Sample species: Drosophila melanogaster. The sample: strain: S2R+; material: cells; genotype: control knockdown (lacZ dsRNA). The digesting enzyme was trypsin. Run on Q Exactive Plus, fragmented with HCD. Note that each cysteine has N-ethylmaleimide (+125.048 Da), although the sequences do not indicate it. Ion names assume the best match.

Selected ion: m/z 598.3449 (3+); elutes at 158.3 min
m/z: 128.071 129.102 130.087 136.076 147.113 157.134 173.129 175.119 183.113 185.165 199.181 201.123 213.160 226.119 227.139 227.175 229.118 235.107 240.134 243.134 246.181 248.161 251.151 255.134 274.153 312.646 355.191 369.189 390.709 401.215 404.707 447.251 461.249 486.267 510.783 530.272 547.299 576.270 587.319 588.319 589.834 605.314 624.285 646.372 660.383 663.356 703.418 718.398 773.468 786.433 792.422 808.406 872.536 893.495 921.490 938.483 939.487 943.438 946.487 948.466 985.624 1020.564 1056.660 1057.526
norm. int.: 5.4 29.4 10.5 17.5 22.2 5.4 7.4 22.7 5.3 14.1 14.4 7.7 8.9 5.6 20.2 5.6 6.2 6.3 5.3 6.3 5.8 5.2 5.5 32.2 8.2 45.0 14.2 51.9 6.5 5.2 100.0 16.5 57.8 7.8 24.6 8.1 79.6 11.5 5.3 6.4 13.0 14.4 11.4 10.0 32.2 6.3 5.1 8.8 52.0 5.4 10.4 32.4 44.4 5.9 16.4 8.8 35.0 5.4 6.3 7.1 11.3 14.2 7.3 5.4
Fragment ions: y1 +R = 175.119 | y4 +PQF = 547.299 | y4^2+ = 274.153 | y5 +I = 660.383 | y6 +I = 773.468 | y7 +V = 872.536 | y8 +I = 985.624 | y9 +A = 1056.660 | b4^2+ = 255.134 | b5 +D = 624.285 | b5^2+ = 312.646 | b6^2+ +L = 369.189 | b7 +A = 808.406 | b7^2+ = 404.707 | b8 +I = 921.490 | b8^2+ = 461.249 | b9 +V = 1020.564 | b9^2+ = 510.783 | y4-17 = 530.272 | a8 = 893.495 | internal-IV-28 = 185.165 | internal-II-28 = 199.181 | internal-DL-28 = 201.123 | internal-IV = 213.160 | internal-PQ = 226.119 | internal-II = 227.175 | internal-DL = 229.118
Top hit: RSQHDLAIVIIPQFR 99%
Mods: none
Molecular formula: C81H133N25O21
Matched intensity: 66%
Bond coverage: 9 of 14
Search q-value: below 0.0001
Precursor neutral mass: 1792.013 Da
Residues the ladder does not order: R1-H4, P12-F14